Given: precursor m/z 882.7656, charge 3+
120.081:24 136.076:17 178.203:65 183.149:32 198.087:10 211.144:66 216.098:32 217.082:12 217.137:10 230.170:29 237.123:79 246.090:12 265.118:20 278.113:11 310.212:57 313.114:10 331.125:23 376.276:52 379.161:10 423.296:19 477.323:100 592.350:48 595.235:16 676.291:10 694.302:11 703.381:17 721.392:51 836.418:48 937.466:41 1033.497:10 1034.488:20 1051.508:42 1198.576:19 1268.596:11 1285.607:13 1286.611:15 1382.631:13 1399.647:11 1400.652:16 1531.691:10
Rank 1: TYNTDVPLVLMNSFNTDEDTK[+229.1629]
Estimated probability: 99%
Modified residues: a TMT 6/10/11-plex tag on K21
Chemical formula: C112[13C]4H181N26[15N]O41S
Precursor error: +0.6 ppm
Intensity explained: 91%
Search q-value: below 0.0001
Order not shown by the fragments: T1-Y2, T4-D5, P7-M11
Identified fragments:
y1	376.28
y2	477.32
y3	592.35
y4	721.39
y5	836.42
y6	937.47
y7	1051.51
y8	1198.58
y9	1285.61
y10	1399.65
b2	265.12
b3	379.16
b5	595.24
b6	694.30
y4-H2O	703.38
y7-H2O	1033.50
y7-NH3	1034.49
y10-NH3	1382.63
b6-H2O	676.29
a2	237.12
int(PL-CO)	183.15
int(NT-H2O)	198.09
int(PL)	211.14
int(NT)	216.10
int(TD)	217.08
int(MN)	246.09
int(YN)	278.11
int(VPL)	310.21
int(NTD-H2O)	313.11
int(NTD)	331.13
int(PLVL)	423.30
F immonium	120.08
Y immonium	136.08
tag ion	230.17
y9 isotope	1286.61
y10 isotope	1400.65

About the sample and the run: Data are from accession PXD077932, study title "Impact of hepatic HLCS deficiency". The sample was sourced from Mus musculus. Recorded for this sample: run type: fraction series; material: liver; genotype: Hlcs floxed; time: 24 h fasted; tmt mix: eGFP-injected control and iCre-injected Hlcs liver knockout; fraction: 14. The digesting enzyme was trypsin. Instrument used: Orbitrap Fusion Lumos. Fragmentation used: HCD.